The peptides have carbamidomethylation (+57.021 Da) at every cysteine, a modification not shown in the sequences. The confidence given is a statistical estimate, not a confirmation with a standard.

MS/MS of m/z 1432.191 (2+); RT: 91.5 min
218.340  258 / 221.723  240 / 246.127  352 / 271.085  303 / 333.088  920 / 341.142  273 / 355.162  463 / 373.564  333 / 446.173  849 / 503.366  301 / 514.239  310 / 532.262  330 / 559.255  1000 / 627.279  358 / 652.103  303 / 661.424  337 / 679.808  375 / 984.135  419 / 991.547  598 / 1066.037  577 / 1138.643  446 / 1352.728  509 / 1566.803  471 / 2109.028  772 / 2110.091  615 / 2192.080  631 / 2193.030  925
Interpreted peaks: {"333.09": "b3", "446.17": "b4", "559.26": "b5", "2192.08": "y19"}
Peptide: GDCLIIPDMYVNSGGVTVSYFEWLK [0.60]
Neutral mass: 2862.367 Da

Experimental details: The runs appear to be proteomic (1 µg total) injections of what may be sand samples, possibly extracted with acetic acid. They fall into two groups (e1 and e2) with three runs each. Protease: trypsin. Fragmentation: HCD.